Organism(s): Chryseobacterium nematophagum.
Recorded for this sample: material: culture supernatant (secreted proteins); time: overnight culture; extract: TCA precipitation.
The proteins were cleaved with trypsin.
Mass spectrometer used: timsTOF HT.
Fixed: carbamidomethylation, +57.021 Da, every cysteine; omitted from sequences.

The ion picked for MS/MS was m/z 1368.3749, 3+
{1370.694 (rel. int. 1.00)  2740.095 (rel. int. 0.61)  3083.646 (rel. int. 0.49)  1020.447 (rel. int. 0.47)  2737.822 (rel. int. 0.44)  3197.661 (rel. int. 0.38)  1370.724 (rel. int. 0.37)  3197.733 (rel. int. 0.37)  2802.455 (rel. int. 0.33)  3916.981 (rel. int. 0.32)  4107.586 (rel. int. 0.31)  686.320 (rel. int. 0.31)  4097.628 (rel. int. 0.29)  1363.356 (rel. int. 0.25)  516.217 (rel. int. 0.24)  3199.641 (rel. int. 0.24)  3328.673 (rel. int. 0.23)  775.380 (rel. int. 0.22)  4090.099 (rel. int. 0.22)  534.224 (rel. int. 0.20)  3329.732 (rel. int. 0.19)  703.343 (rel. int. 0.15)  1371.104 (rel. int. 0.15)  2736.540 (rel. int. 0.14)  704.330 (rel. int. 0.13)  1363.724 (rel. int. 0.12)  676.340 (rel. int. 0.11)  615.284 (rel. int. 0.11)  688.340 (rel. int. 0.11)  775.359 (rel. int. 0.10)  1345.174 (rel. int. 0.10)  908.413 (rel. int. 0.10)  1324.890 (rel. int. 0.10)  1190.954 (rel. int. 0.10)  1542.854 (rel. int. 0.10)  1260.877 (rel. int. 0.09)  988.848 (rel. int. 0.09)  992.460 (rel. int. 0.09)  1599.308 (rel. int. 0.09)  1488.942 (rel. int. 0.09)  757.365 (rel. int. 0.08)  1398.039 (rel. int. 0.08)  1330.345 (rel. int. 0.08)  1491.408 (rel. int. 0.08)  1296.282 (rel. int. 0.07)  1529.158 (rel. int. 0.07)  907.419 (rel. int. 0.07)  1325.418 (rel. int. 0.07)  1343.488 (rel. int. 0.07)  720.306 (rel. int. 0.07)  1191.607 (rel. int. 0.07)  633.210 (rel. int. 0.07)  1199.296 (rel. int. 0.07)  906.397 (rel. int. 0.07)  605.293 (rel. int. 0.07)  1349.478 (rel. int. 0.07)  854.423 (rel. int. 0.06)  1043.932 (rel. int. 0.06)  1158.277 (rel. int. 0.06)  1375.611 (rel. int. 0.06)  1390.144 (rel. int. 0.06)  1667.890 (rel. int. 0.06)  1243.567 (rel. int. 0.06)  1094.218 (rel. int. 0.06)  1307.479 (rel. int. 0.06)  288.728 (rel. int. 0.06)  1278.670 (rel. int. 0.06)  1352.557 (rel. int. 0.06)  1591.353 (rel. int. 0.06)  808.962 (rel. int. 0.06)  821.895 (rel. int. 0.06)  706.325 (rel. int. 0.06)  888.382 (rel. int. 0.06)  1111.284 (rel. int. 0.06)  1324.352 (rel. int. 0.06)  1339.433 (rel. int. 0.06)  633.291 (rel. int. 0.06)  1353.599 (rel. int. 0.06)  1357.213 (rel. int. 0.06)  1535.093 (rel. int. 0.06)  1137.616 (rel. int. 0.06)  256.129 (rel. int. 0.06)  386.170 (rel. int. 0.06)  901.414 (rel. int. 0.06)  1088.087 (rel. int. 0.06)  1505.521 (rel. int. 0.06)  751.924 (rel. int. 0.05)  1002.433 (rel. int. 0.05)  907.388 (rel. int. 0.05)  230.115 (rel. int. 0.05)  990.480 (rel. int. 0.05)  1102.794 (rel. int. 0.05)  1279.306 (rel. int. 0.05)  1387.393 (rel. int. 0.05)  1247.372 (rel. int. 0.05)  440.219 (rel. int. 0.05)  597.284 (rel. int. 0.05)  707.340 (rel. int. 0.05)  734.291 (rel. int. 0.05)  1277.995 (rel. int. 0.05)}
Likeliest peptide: SVSMQ[Deamidated]VAAMNPIALDETAVSQETIDKELEIERELLTK, probable
Modifications: deamidation on Q5 | Chemical formula: C175H296N44O64S2 | Theoretical neutral mass: 4102.0701 Da | Error: +8.0 ppm | Bonds covered: 9 of 36 | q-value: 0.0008 | From protein: Elongation factor Ts (tsf, A0A3M7L7Q4) | Position in protein: 178-214 | Taxon: Chryseobacterium nematophagum | Precursor neutral mass: 4102.103 Da | Order taken from the database: S1-V2, S3-Q5, P11-A13, D15-K37
Ions assigned:
b3-H2O: 256.129
b5-H2O: 516.217
b5: 534.224
a6: 605.293
b6-H2O: 615.284
b6: 633.291
b7-H2O: 686.320
b7: 704.330
b8-H2O: 757.365
b8: 775.359
b9-H2O: 888.382
b9: 906.397
b10-H2O: 1002.433
b10: 1020.447
y22-H2O(2+): 1278.670
y23(2+): 1345.174
b30-H2O(2+): 1599.308
y24: 2802.455
y27: 3083.646
y28: 3197.661
y29: 3328.673
y35: 3916.981